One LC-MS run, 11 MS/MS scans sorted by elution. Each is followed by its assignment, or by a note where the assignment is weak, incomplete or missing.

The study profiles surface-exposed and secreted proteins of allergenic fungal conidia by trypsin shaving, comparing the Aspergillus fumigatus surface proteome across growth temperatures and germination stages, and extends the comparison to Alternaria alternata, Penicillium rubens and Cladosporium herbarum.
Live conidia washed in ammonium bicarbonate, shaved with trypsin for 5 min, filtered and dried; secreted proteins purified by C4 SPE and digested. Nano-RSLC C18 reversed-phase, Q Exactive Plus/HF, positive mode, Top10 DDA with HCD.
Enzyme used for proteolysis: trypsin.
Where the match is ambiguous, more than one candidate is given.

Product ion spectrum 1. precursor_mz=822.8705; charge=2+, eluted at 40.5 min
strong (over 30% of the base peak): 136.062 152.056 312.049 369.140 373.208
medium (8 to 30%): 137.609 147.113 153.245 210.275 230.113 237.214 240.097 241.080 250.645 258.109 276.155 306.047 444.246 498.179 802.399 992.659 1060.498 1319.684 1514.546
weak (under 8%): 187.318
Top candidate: QEQEAEQASEAAPEK - fairly high, 90%
Modified residues: none
Chemical formula: C66H105N19O30
Bonds covered: 6 of 14
From protein: Uncharacterized protein (AFUA_1G13670, E9R0F1)
Residues: 225-239
Observed mass: 1643.726 Da
Identified fragments: 147.11 [y1] | 230.11 [a2] | 240.10 [b2-H2O] | 241.08 [b2-NH3] | 258.11 [b2] | 276.16 [y2] | 369.14 [b3-NH3] | 373.21 [y3] | 444.25 [y4] | 498.18 [b4-NH3] | 802.40 [y8]

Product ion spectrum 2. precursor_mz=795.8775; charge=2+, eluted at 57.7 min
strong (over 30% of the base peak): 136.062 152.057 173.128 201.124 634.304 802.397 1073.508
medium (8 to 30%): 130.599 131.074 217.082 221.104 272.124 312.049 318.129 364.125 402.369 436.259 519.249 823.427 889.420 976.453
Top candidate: TVTDTPSSPAPSTDSK - fairly high, 90%
Modified residues: none
Chemical formula: C65H107N17O29
Bonds covered: 6 of 15
From protein: Translation initiation factor 4B (AFUA_2G16400, Q4WZM7)
Residues: 319-334
Observed mass: 1589.740 Da
Identified fragments: 173.13 [a2] | 201.12 [b2] | 217.08 [TD internal] | 272.12 [PSS internal] | 318.13 [TDT internal] | 519.25 [y5-H2O] | 634.30 [y6] | 802.40 [y8] | 889.42 [y9] | 976.45 [y10] | 1073.51 [y11]

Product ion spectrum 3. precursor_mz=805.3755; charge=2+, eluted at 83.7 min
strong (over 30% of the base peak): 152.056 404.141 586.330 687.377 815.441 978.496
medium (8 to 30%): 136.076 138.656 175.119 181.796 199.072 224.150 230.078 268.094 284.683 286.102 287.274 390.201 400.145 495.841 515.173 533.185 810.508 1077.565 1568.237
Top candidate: (+42.01)-SSSNDVYQTPLNSR - fairly high, 90%
Modified residues: acetylation on the N-terminus
Chemical formula: C66H104N20O27
Bonds covered: 6 of 13
From protein: Adenylosuccinate lyase (AFUA_2G11940, Q4X0X7)
Residues: 2-15
Observed mass: 1608.736 Da
Identified fragments: 136.08 [imm Y] | 175.12 [y1] | 199.07 [b2-H2O] | 230.08 [ND internal] | 286.10 [b3-H2O] | 400.15 [b4-H2O] | 404.14 [SSND internal] | 515.17 [b5-H2O] | 533.19 [b5] | 586.33 [y5] | 687.38 [y6] | 815.44 [y7] | 978.50 [y8] | 1077.57 [y9]

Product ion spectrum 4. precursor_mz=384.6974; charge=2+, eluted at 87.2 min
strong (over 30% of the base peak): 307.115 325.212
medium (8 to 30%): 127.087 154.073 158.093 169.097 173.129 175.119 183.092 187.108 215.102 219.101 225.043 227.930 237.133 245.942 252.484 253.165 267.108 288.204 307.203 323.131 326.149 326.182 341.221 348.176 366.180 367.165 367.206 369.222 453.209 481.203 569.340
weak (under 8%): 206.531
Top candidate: no peptide assigned
Observed mass: 767.380 Da

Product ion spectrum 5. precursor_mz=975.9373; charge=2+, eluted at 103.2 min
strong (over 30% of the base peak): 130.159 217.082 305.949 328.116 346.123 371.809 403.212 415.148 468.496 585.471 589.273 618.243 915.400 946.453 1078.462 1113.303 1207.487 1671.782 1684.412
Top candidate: TDESVVIEYPNDADMPR - fairly high, 90%
Modified residues: none
Chemical formula: C82H127N21O32S
Bonds covered: 6 of 16
From protein: D-arabinitol dehydrogenase ArbD, putative (AFUA_5G08900, Q4WUL7)
Residues: 65-81
Observed mass: 1949.860 Da
Identified fragments: 217.08 [b2] | 328.12 [b3-H2O] | 346.12 [b3] | 403.21 [y3] | 415.15 [b4-H2O] | 589.27 [y5] | 915.40 [y8] | 1078.46 [y9]

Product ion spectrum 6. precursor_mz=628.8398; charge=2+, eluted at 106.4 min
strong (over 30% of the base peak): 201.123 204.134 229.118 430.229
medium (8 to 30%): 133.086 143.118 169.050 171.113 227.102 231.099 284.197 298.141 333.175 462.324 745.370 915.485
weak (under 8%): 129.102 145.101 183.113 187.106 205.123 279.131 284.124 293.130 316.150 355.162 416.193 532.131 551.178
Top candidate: VEIGLDSIPEGK - fairly high, 90%
Modified residues: none
Chemical formula: C55H93N13O20
Bonds covered: 6 of 11
From protein: Cytochrome b-c1 complex subunit Rieske, mitochondrial (AFUA_5G10610, Q4WV31)
Residues: 176-187
Observed mass: 1255.665 Da
Identified fragments: 129.10 [y1-H2O] | 143.12 [IG-CO internal] | 171.11 [IG internal] | 187.11 [y2-NH3] | 201.12 [a2] | 204.13 [y2] | 227.10 [PE internal] | 229.12 [b2] | 284.12 [PEG internal] | 284.20 [IGL internal] | 316.15 [y3-NH3] | 333.18 [y3] | 430.23 [y4] | 745.37 [y7] | 915.49 [y9]

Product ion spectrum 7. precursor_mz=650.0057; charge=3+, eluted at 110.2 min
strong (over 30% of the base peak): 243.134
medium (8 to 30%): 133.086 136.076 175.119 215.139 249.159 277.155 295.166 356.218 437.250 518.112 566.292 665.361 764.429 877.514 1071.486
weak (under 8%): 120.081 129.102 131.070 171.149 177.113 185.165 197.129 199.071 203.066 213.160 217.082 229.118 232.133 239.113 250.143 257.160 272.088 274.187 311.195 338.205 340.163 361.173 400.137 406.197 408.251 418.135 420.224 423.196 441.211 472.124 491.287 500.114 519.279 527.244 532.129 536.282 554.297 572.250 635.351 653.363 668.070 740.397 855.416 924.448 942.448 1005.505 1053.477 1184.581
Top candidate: THTTIVSDSELVVEYVR - high, 99%
Modified residues: none
Chemical formula: C85H138N22O30
Bonds covered: 15 of 16
From protein: Aspergillopepsin, putaitve (AFUA_7G01200, Q4WAG2)
Residues: 261-277
Observed mass: 1946.995 Da
Identified fragments: 136.08 [imm Y] | 175.12 [y1] | 239.11 [b2] | 257.16 [y2-NH3] | 274.19 [y2] | 340.16 [b3] | 420.22 [y3-NH3] | 423.20 [b4-H2O] | 437.25 [y3] | 441.21 [b4] | 527.24 [b10-H2O 2+] | 536.28 [b5-H2O] | 554.30 [b5] | 566.29 [y4] | 635.35 [b6-H2O] | 653.36 [b6] | 665.36 [y5] | 740.40 [b7] | 764.43 [y6] | 855.42 [b8] | 877.51 [y7] | 924.45 [b9-H2O] | 942.45 [b9] | 1053.48 [b10-H2O] | 1071.49 [b10] | 1184.58 [b11]

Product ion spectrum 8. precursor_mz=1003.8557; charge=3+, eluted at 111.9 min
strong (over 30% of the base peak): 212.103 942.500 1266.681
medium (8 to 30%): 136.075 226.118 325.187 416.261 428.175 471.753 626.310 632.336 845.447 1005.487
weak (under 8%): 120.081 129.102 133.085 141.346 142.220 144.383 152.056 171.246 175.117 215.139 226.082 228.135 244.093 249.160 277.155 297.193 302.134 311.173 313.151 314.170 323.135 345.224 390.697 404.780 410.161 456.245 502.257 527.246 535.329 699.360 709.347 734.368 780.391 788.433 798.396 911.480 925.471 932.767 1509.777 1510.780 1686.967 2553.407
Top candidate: YLPQSDVVTAIEALNEPNIPGGVSEAGLR - fairly high, 90%
Modified residues: none
Chemical formula: C132H213N35O45
Bonds covered: 10 of 28
From protein: Probable glucan 1,3-beta-glucosidase A (exgA, Q4WK60)
Residues: 196-224
Observed mass: 3008.545 Da
Identified fragments: 136.08 [imm Y] | 175.12 [y1] | 212.10 [PN internal] | 226.08 [NE-H2O internal] | 226.12 [PQ internal] | 228.14 [LN internal] | 244.09 [NE internal] | 249.16 [a2] | 277.16 [b2] | 302.13 [SDV internal] | 311.17 [PGGV internal] | 313.15 [PQS internal] | 314.17 [DVV internal] | 325.19 [PNI internal] | 345.22 [y3] | 416.26 [y4] | 428.18 [PQSD internal] | 471.75 [y10 2+] | 527.25 [PQSDV internal] | 626.31 [PQSDVV internal] | 632.34 [y6] | 788.43 [y8] | 845.45 [y9] | 925.47 [y10-NH3] | 942.50 [y10] | 1266.68 [y13] | 1509.78 [y15] | 1510.78 [y15 M+1]

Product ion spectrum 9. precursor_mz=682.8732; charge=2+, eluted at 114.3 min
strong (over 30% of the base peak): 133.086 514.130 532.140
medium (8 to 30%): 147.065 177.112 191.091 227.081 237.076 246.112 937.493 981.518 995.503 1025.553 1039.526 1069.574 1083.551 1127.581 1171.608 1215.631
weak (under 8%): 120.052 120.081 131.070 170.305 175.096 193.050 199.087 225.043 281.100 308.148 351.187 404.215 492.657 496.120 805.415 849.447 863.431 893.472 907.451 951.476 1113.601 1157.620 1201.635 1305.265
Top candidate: no peptide assigned
Observed mass: 1363.732 Da

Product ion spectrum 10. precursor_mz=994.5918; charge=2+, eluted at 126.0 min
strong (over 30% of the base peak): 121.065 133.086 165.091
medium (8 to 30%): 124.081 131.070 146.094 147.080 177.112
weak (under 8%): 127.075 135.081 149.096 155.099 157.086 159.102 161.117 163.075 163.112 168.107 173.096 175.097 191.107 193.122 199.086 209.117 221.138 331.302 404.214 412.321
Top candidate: no peptide assigned
Observed mass: 1987.169 Da

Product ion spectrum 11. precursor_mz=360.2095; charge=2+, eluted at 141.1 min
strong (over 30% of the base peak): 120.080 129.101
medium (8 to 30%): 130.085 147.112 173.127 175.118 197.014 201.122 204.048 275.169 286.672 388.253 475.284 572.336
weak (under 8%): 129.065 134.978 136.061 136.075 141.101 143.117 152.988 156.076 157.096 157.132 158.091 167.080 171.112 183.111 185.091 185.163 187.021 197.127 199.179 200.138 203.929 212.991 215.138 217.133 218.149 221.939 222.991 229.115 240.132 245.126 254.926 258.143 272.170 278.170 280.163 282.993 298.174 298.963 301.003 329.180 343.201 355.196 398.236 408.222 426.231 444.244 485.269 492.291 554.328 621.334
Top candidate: no confident match
Observed mass: 718.404 Da